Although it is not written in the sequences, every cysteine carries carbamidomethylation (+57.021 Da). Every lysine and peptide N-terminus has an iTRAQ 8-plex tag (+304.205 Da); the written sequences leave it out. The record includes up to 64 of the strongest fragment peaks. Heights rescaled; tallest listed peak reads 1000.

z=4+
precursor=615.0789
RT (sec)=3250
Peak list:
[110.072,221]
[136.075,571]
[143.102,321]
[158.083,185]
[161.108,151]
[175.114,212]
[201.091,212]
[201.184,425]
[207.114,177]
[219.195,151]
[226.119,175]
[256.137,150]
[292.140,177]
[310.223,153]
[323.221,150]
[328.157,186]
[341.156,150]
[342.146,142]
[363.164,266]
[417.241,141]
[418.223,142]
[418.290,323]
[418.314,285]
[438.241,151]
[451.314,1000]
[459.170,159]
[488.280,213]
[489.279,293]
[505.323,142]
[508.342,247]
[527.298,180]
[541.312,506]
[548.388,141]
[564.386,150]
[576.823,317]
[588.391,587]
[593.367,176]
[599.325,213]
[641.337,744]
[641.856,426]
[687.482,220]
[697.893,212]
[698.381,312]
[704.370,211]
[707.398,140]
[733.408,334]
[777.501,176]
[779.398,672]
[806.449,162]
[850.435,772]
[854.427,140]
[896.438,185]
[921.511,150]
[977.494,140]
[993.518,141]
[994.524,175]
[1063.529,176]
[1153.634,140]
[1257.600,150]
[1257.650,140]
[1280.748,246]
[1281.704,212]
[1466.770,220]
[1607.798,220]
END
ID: RFPTFQAELAAAAYQALER (secure)
Calculated mass: 2456.3119 Da | Mass error: -10.3 ppm | Bond coverage: 10 of 18 | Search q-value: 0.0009 | Residues whose order the peaks leave open: R1-Q6, L17-R19
Matched peaks: y(7) (850.435) | b(8) 2+ (641.337) | y(6) (779.398) | imm Y (136.075) | b(6) 2+ (541.312) | b(10) 2+ (733.408) | b(7) 2+ (576.823) | int AYQ (363.164) | y(5)-NH3 (599.325) | y(4) (488.280) | b(8) (1281.704) | b(9) 2+ (697.893) | b(14) 2+ (921.511) | y(3) (417.241)

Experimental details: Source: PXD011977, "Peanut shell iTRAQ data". Sample from Arachis hypogaea. Experimental condition: run type: fraction series; material: shell; extract: high-pH reversed-phase peptide fraction; itraq channels: mixed treatment conditions. The proteins underwent trypsin digestion. Run on TripleTOF 5600.